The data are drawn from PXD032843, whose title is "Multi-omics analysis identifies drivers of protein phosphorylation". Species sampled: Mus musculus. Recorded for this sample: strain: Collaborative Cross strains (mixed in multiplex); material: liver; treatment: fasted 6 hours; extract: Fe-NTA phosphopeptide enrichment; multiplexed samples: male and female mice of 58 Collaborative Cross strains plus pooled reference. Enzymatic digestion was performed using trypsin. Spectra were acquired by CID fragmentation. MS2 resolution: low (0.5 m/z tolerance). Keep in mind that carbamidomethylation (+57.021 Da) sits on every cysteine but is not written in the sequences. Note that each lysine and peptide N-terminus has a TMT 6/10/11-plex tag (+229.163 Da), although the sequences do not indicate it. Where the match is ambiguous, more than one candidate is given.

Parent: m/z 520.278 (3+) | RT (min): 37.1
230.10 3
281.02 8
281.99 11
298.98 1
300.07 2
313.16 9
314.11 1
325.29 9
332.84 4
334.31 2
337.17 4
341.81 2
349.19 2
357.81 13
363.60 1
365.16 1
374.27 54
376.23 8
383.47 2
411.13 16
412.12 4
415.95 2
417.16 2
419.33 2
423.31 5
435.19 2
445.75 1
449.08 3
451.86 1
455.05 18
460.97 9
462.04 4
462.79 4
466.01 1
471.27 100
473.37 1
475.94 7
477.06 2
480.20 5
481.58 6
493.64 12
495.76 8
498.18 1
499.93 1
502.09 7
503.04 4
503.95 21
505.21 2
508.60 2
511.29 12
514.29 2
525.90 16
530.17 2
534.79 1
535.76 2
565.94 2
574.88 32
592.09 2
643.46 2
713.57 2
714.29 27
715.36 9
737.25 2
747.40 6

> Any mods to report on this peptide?
Yes. Modification list: phosphorylation on T1 and phosphorylation on T4.

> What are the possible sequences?
T[Phospho]PRT[Phospho]PQLK
Match confidence: very high
Other candidates: -

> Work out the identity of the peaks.
357.81,y(4)++
374.27,b(4)-H3PO4++
376.23,y(1)
411.13,b(1)
412.12,b(1) iso1
471.27,y(2)-H2O
480.20,a(2)
525.90,y(7)-H3PO4++
535.76,b(6)++
574.88,y(7)++
714.29,y(4)
715.36,y(4) iso1
747.40,b(4)-H3PO4

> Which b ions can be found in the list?
b1 and b6.